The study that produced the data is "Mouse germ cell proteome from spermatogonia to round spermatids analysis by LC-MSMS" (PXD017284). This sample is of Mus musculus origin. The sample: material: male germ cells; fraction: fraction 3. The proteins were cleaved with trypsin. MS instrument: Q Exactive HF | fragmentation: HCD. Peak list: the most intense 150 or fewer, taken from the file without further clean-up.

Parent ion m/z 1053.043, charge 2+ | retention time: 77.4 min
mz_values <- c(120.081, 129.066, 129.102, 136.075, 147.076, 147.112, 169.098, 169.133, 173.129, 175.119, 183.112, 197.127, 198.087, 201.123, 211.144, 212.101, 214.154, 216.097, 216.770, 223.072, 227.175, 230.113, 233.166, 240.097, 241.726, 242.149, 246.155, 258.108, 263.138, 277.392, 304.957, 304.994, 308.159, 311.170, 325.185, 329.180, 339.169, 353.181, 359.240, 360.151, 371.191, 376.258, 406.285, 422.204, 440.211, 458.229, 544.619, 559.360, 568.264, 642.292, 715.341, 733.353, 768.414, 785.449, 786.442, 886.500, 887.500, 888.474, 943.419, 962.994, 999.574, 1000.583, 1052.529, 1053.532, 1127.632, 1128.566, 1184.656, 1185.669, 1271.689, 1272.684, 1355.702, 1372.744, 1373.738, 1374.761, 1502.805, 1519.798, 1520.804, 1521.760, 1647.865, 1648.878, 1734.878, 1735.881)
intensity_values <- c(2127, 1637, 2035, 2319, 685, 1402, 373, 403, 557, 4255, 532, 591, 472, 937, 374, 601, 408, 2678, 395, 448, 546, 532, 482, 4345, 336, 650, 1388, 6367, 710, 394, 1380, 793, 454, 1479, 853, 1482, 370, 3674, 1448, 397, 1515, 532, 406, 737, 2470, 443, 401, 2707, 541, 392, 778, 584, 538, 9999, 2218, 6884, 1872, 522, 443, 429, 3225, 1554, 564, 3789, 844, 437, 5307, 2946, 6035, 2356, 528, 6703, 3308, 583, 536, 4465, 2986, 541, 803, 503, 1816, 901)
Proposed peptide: EQLSQFTSGQITPESLLAR (prob. 0.99)
Elemental formula: C91H149N25O32; Cleavages seen: 15 of 18; From protein: Kinesin-like protein KIF15 (Kif15, Q6P9L6); Location: 389-407; Species: Mus musculus
Peak labels: 785.449 y7, 886.500 y8, 1372.744 y13, 258.108 b2, 1271.689 y12, 1184.656 y11, 1519.798 y14, 240.097 b2-H2O, 175.119 y1, 353.181 b3-H2O, 1373.738 y13 isotope, 999.574 y9, 1520.804 y14 isotope, 1185.669 y11 isotope, 559.360 y5, 216.097 SQ internal, 440.211 b4-H2O, 1272.684 y12 isotope, 120.081 F immonium, 887.500 y8 isotope, 1734.878 y16, 1000.583 y9 isotope, 371.191 b3, 329.180 QLS internal, 311.170 QLS-H2O internal, 359.240 y3, 246.155 y2, 201.123 LS internal, 1735.881 y16 isotope, 1127.632 y10, 1647.865 y15, 715.341 b6-H2O, 242.149 QL internal, 733.353 b6, 173.129 LS-CO internal, 227.175 LL internal, 568.264 b5-H2O, 768.414 y7-NH3, 1502.805 y14-NH3, 230.113 a2, 183.112 LS-H2O internal, 1355.702 y13-NH3, 1648.878 y15 isotope, 198.087 SQ-H2O internal, 458.229 b4, 214.154 QL-CO internal